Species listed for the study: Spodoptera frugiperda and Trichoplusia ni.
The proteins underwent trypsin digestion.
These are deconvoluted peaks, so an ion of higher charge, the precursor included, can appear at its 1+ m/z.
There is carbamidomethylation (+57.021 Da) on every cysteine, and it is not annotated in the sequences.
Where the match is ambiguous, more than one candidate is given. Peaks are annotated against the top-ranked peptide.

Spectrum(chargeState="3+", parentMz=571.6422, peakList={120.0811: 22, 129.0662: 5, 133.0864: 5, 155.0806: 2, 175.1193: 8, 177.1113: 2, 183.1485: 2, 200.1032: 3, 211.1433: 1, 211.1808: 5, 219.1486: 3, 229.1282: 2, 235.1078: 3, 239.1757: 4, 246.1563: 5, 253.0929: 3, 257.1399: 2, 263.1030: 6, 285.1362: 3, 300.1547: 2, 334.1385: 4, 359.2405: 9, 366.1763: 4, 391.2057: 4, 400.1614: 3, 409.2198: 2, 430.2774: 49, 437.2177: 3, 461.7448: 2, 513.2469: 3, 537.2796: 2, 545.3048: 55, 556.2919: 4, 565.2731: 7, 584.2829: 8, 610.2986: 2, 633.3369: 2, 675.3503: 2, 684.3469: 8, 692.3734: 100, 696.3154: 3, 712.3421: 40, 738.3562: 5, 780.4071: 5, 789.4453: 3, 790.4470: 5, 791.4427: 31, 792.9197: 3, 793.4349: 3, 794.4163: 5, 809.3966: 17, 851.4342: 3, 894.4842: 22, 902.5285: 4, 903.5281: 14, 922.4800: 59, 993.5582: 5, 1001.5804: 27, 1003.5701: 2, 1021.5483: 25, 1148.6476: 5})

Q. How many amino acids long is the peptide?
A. Length: 16 residues.

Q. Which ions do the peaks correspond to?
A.
y1 +R 175.12
y2 +A 246.16
y3 +L 359.24
y4 +A 430.28
y5 +D 545.30
y6 +F 692.37
y7 +V 791.44
y9 +PL 1001.58
y10 +F 1148.65
b2 +GA 129.07
b3 +A 200.10
b6 +LDH 565.27
b7 +F 712.34
b8 +P 809.40
b9 +L 922.48
b9 2+ 461.74
b10 +V 1021.55
y2-NH3 229.13
y6-NH3 675.35
a6 537.28
a7 684.35
a9 894.48
a10 993.56
internal PL-CO 183.15
internal PL 211.14
internal FD-CO 235.11
internal DH 253.09
internal HF-CO 257.14
internal FD 263.10
internal HF 285.14
internal ALD 300.15
internal FDA 334.14
internal LDH 366.18
internal DHF 400.16
internal ALDH 437.22
internal LDHF 513.25
Imm-F 120.08

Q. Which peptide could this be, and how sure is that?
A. GAALDHFPLVFDALAR (prob. 99%)